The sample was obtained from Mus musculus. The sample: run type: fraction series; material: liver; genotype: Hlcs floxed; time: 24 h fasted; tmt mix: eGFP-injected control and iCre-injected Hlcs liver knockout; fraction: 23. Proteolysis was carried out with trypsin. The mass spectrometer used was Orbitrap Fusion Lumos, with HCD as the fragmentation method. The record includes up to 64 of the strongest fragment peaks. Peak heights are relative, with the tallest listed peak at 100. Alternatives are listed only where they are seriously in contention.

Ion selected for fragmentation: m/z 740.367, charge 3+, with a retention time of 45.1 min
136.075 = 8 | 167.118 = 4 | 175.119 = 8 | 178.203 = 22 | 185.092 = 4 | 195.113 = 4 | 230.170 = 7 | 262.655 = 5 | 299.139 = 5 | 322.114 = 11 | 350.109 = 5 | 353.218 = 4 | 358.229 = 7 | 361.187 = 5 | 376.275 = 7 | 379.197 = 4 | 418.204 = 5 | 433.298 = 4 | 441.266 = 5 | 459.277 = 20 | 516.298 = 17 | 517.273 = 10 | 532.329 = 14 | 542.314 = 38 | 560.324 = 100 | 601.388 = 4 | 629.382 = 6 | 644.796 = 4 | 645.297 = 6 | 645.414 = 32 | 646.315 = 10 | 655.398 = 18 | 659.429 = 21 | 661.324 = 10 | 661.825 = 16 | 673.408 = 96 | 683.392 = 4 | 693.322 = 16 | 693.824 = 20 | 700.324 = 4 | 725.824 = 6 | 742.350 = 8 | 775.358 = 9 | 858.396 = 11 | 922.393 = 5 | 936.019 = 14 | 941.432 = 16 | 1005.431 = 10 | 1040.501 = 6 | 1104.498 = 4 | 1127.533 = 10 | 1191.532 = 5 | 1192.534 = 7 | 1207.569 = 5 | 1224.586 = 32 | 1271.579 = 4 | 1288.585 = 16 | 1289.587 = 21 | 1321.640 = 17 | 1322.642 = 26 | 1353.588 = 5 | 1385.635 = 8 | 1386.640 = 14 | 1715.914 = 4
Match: (tmt)-GATTLPPPSVM(ox)M(ox)EEVNER (confidence 99%)
PTMs: a TMT 6/10/11-plex tag on the N-terminus, oxidation on M11 and oxidation on M12; Calculated monoisotopic mass: 2218.0813 Da; Cleavages seen: 10 of 17; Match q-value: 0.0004; Species: Mus musculus; Order not shown by the fragments: G1-A2, P6-M11, N16-E17
Peak annotations:
y1: 175.119
y3: 418.204
y4: 517.273
y5: 646.315
y6: 775.358
y7: 922.393
b2: 358.229
b3: 459.277
b4: 560.324
b5: 673.408
y7-CH4SO: 858.396
y8-CH4SO: 1005.431
y9-CH4SO: 1104.498
y10-CH4SO: 1191.532
y11-CH4SO: 1288.585
y12-CH4SO: 1385.635
b3-H2O: 441.266
b4-H2O: 542.314
b5-H2O: 655.398
a4: 532.329
a5: 645.414
int. PPPS: 379.197
tag ion: 230.170
y10-CH4SO iso1: 1192.534
y11-CH4SO iso1: 1289.587